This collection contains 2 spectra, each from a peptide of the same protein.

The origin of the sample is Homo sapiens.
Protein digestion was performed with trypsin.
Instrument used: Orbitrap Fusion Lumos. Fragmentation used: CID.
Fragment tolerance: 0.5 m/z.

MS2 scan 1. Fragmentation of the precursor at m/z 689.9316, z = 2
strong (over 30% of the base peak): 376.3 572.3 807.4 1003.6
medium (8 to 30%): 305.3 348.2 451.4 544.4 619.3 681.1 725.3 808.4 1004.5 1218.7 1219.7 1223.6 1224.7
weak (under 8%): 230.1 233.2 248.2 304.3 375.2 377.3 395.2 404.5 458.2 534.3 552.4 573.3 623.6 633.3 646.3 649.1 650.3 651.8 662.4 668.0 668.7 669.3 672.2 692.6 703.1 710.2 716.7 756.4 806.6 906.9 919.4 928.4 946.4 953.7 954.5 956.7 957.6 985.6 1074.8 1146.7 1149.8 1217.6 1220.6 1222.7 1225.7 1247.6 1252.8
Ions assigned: a1 348.2 | b1 376.3 | b1 M+1 377.3 | y1 451.4 | a3 544.4 | y2 552.4 | b3 572.3 | b3 M+1 573.3 | y3 623.6 | b4 669.3 | precursor-H2O(2+) 681.1 | b5 756.4 | y5 807.4 | y5 M+1 808.4 | b7 928.4 | y7-H2O 985.6 | y7 1003.6 | y7 M+1 1004.5
Candidate peptides:
1. (tmtpro)-APVPSATK(tmtpro) [99%]

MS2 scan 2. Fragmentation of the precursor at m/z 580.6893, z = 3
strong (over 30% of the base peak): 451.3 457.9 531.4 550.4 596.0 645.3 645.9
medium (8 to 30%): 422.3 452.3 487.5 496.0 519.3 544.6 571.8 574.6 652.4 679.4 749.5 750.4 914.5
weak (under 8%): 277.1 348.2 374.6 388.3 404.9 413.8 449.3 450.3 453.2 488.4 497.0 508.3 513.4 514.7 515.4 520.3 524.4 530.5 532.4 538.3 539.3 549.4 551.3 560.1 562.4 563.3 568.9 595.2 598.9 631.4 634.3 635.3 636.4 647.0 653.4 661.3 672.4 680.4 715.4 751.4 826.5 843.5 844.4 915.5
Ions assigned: b5(2+) 422.3 | y1 451.3 | y1 M+1 452.3 | b6(2+) 457.9 | b2 519.3 | b2 M+1 520.3 | b7(2+) 531.4 | y2 550.4 | y2 M+1 551.3 | precursor-H2O(3+) 574.6 | b8(2+) 596.0 | b9(2+) 645.3 | y3 679.4 | y3 M+1 680.4 | b4 715.4 | y4 826.5 | b5 843.5 | b5 M+1 844.4 | b6 914.5 | b6 M+1 915.5
Candidate peptides:
1. (tmtpro)-TIPVQAFEVK(tmtpro) [99%]

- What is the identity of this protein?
  Phosphatidylinositol 3,4,5-trisphosphate 5-phosphatase 2 (INPPL1, O15357).

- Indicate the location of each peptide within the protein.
  TIPVQAFEVK (306-315), APVPSATK (1007-1014).

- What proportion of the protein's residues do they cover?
  The peptides cover 18 of the 1258 residues, i.e. 1%.